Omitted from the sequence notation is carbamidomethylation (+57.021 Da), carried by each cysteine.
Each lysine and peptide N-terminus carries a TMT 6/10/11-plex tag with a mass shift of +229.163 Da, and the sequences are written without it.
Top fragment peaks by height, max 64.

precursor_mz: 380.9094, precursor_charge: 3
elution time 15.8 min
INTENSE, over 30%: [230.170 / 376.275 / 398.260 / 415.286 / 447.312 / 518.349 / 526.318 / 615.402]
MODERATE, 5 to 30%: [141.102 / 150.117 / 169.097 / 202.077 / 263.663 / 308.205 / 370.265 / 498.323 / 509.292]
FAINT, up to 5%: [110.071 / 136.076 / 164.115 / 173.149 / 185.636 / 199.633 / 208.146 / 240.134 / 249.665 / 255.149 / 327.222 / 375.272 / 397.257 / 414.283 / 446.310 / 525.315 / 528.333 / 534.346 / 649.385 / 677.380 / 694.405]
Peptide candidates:
1) PAQPAAK, confident, 99%
Chemical formula: C46[13C]8H91N11[15N]2O13
Error: -0.4 ppm
Explained intensity: 80%
Bonds covered: 6 of 6
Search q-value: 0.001
From protein: Uncharacterized protein (EU348_17480, A0A411DRC1)
Protein positions: 59-65
Precursor neutral mass: 1139.706 Da
Stretches of unproven order: none
Explained peaks:
internal PA-28: 141.102
internal PA: 169.097
cleaved tag: 230.170
internal PAA: 240.134
y(4)^2+: 308.205
b(1): 327.222
a(2): 370.265
y(1): 376.275
b(2): 398.260
y(2): 447.312
a(3): 498.323
b(3)-17: 509.292
y(3): 518.349
b(3): 526.318
y(4): 615.402
b(5)-17: 677.380
b(5): 694.405

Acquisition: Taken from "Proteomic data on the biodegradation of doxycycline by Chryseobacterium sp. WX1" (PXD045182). The sample analysed here came from Chryseobacterium sp. P567. Conditions of this sample: strain: WX1; material: cells; time: 24 h; medium: doxycycline degradation medium. The protein sample was treated with trypsin for digestion. The spectra come from Orbitrap Exploris 480, and fragmentation was by HCD.